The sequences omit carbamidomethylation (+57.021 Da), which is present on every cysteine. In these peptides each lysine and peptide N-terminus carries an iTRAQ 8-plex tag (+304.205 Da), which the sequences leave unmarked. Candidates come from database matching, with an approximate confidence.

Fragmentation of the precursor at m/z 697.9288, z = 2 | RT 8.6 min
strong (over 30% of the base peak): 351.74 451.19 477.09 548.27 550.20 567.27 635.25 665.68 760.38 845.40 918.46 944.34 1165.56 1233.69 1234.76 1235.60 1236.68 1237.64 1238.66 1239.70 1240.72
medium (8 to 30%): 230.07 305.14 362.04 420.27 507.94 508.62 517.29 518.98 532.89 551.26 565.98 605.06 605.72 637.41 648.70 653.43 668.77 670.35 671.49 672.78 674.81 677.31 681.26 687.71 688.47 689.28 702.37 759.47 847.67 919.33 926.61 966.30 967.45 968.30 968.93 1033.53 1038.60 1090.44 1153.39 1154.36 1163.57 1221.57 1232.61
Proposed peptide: GDASPIVK (secure)
Molecular formula: C48[13C]14H107N15[15N]2O18
Calculated monoisotopic mass: 1393.8390 Da
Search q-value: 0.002
From protein: Protein disulfide-isomerase (PDI1, P17967)
Position in protein: 359-366
Neutral mass: 1393.843 Da
Residues the ladder does not order: P5-I6
Peaks accounted for:
| m/z | ion |
|---|---|
| 760.38 | y4 |
| 451.19 | y1 |
| 635.25 | b4 |
| 944.34 | b7 |
| 477.09 | b2 |
| 918.46 | y6 |
| 845.40 | b6 |
| 550.20 | y2 |
| 548.27 | b3 |
| 847.67 | y5 |
| 517.29 | y7++ |
| 362.04 | b1 |
| 919.33 | y6 13C |
| 1033.53 | y7 |
| 551.26 | y2 13C |

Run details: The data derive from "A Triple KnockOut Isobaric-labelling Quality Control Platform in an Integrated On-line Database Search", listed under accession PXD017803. Derived from Saccharomyces cerevisiae. Digestion was done with trypsin. The fragmentation method was CID. Low-resolution MS/MS; allow 0.5 m/z on fragment masses.